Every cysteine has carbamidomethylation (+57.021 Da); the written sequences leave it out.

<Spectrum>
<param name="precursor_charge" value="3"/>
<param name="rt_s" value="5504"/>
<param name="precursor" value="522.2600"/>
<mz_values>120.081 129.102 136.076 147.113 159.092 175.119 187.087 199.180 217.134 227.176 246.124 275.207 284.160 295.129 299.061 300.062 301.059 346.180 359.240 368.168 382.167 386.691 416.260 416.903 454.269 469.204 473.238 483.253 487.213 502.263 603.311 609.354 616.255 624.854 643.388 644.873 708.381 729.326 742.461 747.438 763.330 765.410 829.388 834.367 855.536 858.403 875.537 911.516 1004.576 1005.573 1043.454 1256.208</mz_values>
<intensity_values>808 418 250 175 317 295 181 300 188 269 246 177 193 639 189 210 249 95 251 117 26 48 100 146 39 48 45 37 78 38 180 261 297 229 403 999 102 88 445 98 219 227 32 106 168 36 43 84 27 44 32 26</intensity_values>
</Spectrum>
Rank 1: GSNHYGIAGWYALR (0.99)
Mods: none | Molecular formula: C72H101N21O19 | Monoisotopic mass: 1563.7583 Da | Error: -0.1 ppm | Backbone bonds with an ion: 7 of 13 | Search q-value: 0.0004 | Neutral mass: 1563.758 Da | Order not shown by the fragments: G1-G6, A12-L13
Fragment annotation:
y1	175.119
y3	359.240
y5	708.381
y6	765.410
b6	616.255
b7	729.326
b10	1043.454
y5-NH3++	346.180
imm. Y	136.076
imm. W	159.092

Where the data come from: In terms of species, the sample is from Caenorhabditis elegans. Conditions of this sample: material: whole worms; extract: tryptic digest of worm lysate. Digested with trypsin. The instrument in this experiment was Q Exactive.